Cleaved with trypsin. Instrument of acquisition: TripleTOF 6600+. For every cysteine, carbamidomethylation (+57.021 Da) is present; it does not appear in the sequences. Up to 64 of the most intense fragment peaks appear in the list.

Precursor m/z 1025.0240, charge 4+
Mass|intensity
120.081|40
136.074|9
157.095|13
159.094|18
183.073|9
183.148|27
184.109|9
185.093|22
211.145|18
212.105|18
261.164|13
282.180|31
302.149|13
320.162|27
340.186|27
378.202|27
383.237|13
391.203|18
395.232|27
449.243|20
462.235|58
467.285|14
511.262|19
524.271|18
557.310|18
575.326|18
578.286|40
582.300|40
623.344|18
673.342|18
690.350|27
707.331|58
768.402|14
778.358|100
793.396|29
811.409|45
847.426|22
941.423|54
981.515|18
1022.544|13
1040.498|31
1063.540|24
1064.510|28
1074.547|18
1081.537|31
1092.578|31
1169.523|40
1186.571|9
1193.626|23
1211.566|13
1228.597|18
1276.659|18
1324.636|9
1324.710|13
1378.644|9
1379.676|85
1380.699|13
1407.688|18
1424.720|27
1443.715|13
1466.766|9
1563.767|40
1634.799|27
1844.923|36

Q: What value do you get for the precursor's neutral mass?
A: Take the m/z, subtract 1.00728, multiply what remains by 4, and you get 4096.067 Da.

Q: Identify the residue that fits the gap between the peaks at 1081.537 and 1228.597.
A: The interval measures 147.060 and matches phenylalanine (F), residue mass 147.068.

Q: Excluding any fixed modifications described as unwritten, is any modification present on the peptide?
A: No, none.

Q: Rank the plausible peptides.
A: ATFAAIGNTYAFLTPNLWAQTPLAPSPLEVYAEEASGSK, probability 99%

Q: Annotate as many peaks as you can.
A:
m/z 378.202: y4
m/z 449.243: y5
m/z 578.286: y6
m/z 707.331: y7
m/z 778.358: y8
m/z 941.423: y9
m/z 1040.498: y10
m/z 1169.523: y11
m/z 1379.676: y13
m/z 690.350: y13²⁺
m/z 1563.767: y15
m/z 1634.799: y16
m/z 1844.923: y18
m/z 320.162: b3
m/z 391.203: b4
m/z 462.235: b5
m/z 575.326: b6
m/z 847.426: b9
m/z 1081.537: b11
m/z 1228.597: b12
m/z 302.149: b3-H2O
m/z 557.310: b6-H2O
m/z 1063.540: b11-H2O
m/z 1064.510: b11-NH3
m/z 1211.566: b12-NH3
m/z 1324.636: b13-NH3
m/z 1424.720: b14-H2O
m/z 184.109: internal PN-CO
m/z 185.093: internal PS
m/z 211.145: internal PL
m/z 212.105: internal PN
m/z 340.186: internal PLE
m/z 395.232: internal PSPL
m/z 524.271: internal PSPLE
m/z 623.344: internal PSPLEV
m/z 120.081: imm(F)
m/z 136.074: imm(Y)
m/z 159.094: imm(W)

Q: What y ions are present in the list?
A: y4, y5, y6, y7, y8, y9, y10, y11, y13, y15, y16 and y18.

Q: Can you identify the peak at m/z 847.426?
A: The identity of the m/z 847.426 peak is b9: the first 9 residues (ATFAAIGNT), charge 1+.

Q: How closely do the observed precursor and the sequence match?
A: The calculated m/z equals 1025.0190; accordingly, the error equals +4.9 ppm.

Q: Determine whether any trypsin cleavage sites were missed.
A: None.